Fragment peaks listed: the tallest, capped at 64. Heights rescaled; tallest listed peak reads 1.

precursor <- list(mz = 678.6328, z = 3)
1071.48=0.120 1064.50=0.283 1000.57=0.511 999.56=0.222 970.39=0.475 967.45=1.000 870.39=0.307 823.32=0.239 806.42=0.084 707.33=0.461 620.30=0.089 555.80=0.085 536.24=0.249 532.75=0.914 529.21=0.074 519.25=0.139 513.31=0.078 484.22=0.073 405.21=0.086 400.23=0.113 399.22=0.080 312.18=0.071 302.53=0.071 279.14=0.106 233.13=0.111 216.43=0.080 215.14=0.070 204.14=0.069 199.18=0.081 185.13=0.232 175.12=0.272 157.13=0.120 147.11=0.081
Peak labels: 175.12 y1 +R, 519.25 y5, 620.30 y6 +T, 707.33 y7 +S, 870.39 y8 +Y, 967.45 y9 +P, 484.22 y9++, 1064.50 y10 +P, 532.75 y10++, 823.32 b6, 970.39 b7 +F, 529.21 int(HNYN)
Ranked matches: {"YMHNYNFPPYSTGETGR": "99%"}
Modified residues: none
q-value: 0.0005
Protein's organism: Frankia alni

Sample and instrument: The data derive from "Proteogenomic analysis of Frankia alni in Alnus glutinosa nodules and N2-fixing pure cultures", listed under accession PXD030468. Material from Frankia alni was analysed. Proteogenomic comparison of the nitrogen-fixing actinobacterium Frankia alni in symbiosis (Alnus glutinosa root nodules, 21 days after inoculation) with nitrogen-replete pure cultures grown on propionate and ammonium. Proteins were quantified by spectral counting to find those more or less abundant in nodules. The sample: strain: ACN14a. The sample was digested using trypsin. The instrument used was Q Exactive HF.